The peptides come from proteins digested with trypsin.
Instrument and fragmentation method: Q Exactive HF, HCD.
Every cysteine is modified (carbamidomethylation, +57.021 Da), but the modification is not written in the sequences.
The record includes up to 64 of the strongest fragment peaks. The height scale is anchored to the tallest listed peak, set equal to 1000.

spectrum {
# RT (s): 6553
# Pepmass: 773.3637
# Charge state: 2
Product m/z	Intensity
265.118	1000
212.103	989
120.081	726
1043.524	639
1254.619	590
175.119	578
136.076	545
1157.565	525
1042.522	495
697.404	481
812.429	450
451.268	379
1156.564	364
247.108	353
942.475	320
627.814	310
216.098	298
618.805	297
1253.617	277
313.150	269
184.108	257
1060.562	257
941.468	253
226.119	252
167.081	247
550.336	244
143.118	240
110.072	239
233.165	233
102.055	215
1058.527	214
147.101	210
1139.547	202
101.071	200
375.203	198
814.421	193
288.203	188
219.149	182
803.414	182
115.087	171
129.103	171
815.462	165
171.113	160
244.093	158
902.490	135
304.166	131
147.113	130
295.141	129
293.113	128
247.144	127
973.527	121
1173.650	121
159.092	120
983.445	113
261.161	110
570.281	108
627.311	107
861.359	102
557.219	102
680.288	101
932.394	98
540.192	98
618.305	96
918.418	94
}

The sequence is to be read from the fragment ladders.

Converting the precursor at m/z 773.3637 (2+) to neutral mass gives 1544.713 Da.

y-ion series, C-terminus onward, starting at 19.018 (water plus a proton):
y1 175.119: +156.101 = R
y2 288.203: +113.084 = L/I
y3 451.268: +163.065 = Y
y4 550.336: +99.068 = V
y5 697.404: +147.068 = F
y6 812.429: +115.025 = D
y7 941.468: +129.039 = E
y8 1042.522: +101.054 = T
y9 1156.564: +114.042 = N
y10 1253.617: +97.053 = P
What remains between the final y ion and the whole peptide (MH+)? 292.10 = possibly E + Y (order not shown)

Result: <292.10>PNTEDFVYLR, incomplete where a mass is shown. Read L as L or I.

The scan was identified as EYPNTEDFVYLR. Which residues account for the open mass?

292.10 Da is EY, whose residues add up to 292.106.
Calculated mass 1544.715 Da; observed 1544.713 Da.

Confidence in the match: 0.99
Peak assignments:
175.119: y1
288.203: y2
451.268: y3
550.336: y4
697.404: y5
812.429: y6
941.468: y7
1042.522: y8
1156.564: y9
1253.617: y10
627.311: y10++
293.113: b2
1139.547: y9-NH3
618.305: y10-H2O++
618.805: y10-NH3++
102.055: a1
265.118: a2
184.108: int PN-CO
212.103: int PN
216.098: int NT
219.149: int FV-CO
247.144: int FV
295.141: int PNT-H2O
313.150: int PNT
557.219: int PNTED
120.081: F immonium
136.076: Y immonium
1043.524: y8 isotope